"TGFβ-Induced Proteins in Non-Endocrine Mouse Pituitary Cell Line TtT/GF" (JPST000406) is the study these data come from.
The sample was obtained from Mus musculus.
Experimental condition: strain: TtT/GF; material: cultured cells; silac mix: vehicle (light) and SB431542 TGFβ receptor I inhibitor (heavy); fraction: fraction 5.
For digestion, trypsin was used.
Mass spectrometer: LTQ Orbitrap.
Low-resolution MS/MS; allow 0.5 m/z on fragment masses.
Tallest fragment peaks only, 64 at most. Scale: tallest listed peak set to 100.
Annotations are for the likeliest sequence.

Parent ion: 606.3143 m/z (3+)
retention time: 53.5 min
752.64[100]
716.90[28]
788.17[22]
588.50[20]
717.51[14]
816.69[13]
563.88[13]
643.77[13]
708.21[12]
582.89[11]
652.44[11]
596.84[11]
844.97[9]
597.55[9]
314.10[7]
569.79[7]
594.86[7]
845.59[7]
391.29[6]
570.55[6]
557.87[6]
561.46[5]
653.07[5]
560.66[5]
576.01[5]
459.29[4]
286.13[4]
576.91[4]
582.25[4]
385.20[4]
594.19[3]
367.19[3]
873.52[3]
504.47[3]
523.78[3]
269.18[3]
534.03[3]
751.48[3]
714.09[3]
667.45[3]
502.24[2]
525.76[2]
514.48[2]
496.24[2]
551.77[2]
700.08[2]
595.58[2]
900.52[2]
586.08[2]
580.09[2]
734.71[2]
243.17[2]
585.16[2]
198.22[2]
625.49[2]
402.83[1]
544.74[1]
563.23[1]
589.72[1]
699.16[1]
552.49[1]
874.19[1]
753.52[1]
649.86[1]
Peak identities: 391.29 [y3+ +PIR[+6.0201]] | 504.47 [y4+ +I] | 667.45 [y5+ +Y] | 459.29 [y7++ +LH] | 523.78 [y8++ +E] | 588.50 [y9++ +E] | 652.44 [y10++ +Q] | 716.90 [y11++ +E] | 752.64 [y12++ +A] | 788.17 [y13++ +A] | 816.69 [y14++ +G] | 844.97 [y15++ +G] | 563.88 [y15+++] | 873.52 [y16++ +G] | 582.89 [y16+++] | 314.10 [b5+] | 385.20 [b6+ +A] | 576.01 [b12++] | 714.09 [b14++ +YI] | 367.19 [b6-H2O+] | 643.77 [y10-H2O++ or y10-NH3++] | 708.21 [y11-H2O++ or y11-NH3++]
Hits:
- AGGGAAEQEELHYIPIR[+6.0201]	99%
PTMs: a heavy SILAC label on R17; Mass error: -0.0 ppm; Intensity explained: 67%; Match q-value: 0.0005; Species: Mus musculus; Residues whose order the peaks leave open: L11-H12, P15-R17